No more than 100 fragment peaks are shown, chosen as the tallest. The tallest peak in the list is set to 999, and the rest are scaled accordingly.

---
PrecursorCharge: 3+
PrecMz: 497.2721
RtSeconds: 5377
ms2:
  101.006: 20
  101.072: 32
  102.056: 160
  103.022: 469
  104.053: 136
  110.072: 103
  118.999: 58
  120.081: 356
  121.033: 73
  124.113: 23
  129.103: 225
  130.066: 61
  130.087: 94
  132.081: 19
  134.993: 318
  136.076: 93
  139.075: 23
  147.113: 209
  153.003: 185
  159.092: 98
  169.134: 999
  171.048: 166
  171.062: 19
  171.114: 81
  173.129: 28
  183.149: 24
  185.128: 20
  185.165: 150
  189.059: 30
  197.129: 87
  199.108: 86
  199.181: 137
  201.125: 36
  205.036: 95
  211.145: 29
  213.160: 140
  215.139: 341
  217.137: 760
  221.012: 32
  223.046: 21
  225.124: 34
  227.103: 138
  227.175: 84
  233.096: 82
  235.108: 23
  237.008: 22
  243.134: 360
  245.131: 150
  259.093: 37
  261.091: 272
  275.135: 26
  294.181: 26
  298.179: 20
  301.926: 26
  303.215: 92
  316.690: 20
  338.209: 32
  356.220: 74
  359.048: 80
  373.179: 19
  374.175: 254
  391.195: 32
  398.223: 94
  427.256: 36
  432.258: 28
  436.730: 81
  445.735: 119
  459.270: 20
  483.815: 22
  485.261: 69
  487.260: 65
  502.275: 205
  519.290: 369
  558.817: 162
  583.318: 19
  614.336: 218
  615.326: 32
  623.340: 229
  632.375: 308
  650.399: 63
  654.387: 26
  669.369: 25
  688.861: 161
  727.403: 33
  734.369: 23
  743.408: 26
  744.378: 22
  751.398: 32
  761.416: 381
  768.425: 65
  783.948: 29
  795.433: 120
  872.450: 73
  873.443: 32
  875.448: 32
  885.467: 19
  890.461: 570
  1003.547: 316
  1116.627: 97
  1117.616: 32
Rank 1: LMELLEEISERK
Confidence: secure
Modifications: none | Chemical formula: C64H112N16O22S | Calculated monoisotopic mass: 1488.7858 Da | Backbone bonds with an ion: 11 of 11 | Species: Mus musculus | Precursor neutral mass: 1488.794 Da | Residues whose order the peaks leave open: none
Ion assignments:
217.137 → a2
890.461 → y7
761.416 → y6
519.290 → y4
243.134 → internal EL
215.139 → internal EL-CO
1003.547 → y8
632.375 → y5
261.091 → internal ME
374.175 → b3
623.340 → y10 2+
129.103 → y1-H2O
614.336 → y10-H2O 2+
147.113 → y1
502.275 → y8 2+
558.817 → y9 2+
688.861 → y11 2+
102.056 → E immonium
245.131 → b2
199.181 → internal LL-CO
104.053 → M immonium
445.735 → y7 2+
1116.627 → y9
130.087 → y1-NH3
303.215 → y2
227.175 → internal LL
233.096 → internal ME-CO
436.730 → y7-H2O 2+
356.220 → internal ELL
872.450 → y7-H2O
485.261 → internal ELLE
487.260 → b4
259.093 → internal EE
201.125 → internal IS
225.124 → internal EL-H2O
338.209 → internal ELL-H2O
173.129 → internal IS-CO
432.258 → y3
743.408 → y6-H2O
316.690 → y5 2+

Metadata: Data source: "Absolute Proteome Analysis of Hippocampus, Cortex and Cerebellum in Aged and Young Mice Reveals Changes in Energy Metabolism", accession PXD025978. Origin (species): Mus musculus. Conditions of this sample: strain: C57BL/10J; extract: SDS lysate, MED FASP LysC and trypsin digest. Digestion of the proteins employed trypsin. Instrument: Q Exactive HF, HCD.